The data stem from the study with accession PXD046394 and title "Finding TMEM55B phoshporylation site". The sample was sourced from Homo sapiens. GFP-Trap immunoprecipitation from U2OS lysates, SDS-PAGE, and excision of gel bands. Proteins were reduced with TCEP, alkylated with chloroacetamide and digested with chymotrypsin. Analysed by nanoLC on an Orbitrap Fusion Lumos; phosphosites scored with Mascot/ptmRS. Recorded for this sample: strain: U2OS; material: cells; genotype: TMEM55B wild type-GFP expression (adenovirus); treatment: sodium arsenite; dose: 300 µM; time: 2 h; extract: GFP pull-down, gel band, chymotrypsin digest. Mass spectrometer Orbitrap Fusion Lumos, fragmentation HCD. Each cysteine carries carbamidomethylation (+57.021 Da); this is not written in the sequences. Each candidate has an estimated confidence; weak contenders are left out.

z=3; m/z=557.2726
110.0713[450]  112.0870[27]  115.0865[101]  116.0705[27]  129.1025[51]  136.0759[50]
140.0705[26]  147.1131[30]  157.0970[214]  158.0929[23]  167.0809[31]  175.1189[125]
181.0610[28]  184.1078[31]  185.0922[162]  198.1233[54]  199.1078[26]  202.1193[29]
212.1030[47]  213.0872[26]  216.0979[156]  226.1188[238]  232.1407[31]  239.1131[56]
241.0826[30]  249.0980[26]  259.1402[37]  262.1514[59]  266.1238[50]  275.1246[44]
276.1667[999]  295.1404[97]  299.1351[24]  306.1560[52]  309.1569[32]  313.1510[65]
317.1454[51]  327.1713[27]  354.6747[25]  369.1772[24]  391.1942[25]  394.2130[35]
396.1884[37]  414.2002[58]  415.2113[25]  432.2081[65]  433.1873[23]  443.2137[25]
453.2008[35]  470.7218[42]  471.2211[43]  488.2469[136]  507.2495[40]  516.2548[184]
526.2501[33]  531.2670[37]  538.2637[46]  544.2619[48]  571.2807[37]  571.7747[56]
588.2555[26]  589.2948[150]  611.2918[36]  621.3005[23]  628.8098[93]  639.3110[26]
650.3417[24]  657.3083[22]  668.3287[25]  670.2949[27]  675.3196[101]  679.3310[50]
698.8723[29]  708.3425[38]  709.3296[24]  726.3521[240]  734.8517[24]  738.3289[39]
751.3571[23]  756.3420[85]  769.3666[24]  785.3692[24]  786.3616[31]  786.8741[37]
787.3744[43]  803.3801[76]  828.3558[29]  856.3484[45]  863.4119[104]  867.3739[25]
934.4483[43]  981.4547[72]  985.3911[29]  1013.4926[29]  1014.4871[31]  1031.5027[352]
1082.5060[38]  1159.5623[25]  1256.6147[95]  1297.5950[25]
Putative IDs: {"PSQTPQPAHHTPDTR": "99%"}
Formula: C70H108N24O24
Cleavages seen: 14 of 14
Organism: Homo sapiens
Precursor neutral mass: 1668.796 Da
Order not fixed by the main ion series: none
Fragment ions: {"Imm-H": 110.0713, "Imm-R-NH3": 112.0870, "a(2)": 157.0970, "y(1)-NH3": 158.0929, "b(2)-H2O": 167.0809, "y(1)": 175.1189, "b(2)": 185.0922, "internal PQ-CO": 198.1233, "internal TP": 199.1078, "internal PD": 213.0872, "internal SQ": 216.0979, "internal PQ": 226.1188, "internal HT": 239.1131, "y(2)-NH3": 259.1402, "internal HH": 275.1246, "y(2)": 276.1667, "b(3)-H2O": 295.1404, "internal SQT-H2O": 299.1351, "internal PAH": 306.1560, "b(3)": 313.1510, "internal SQT": 317.1454, "y(6)-H2O^2": 354.6747, "y(3)": 391.1942, "b(4)-H2O": 396.1884, "b(4)": 414.2002, "y(7)^2": 432.2081, "internal PAHH": 443.2137, "y(4)-NH3": 471.2211, "y(4)": 488.2469, "y(9)-H2O^2": 507.2495, "y(9)^2": 516.2548, "internal PQPAH": 531.2670, "internal PAHHT": 544.2619, "y(5)-H2O": 571.2807, "y(10)-NH3^2": 571.7747, "y(5)": 589.2948, "b(6)-H2O": 621.3005, "y(11)^2": 628.8098, "b(6)": 639.3110, "internal PQPAHH": 668.3287, "y(12)^2": 679.3310, "y(6)-H2O": 708.3425, "y(6)-NH3": 709.3296, "y(6)": 726.3521, "y(13)-NH3^2": 734.8517, "y(14)^2": 786.8741, "y(14)^2 iso1": 787.3744, "y(7)": 863.4119, "y(8)": 934.4483, "y(9)-H2O": 1013.4926, "y(9)-H2O iso1": 1014.4871, "y(9)": 1031.5027, "y(10)": 1159.5623, "y(11)": 1256.6147}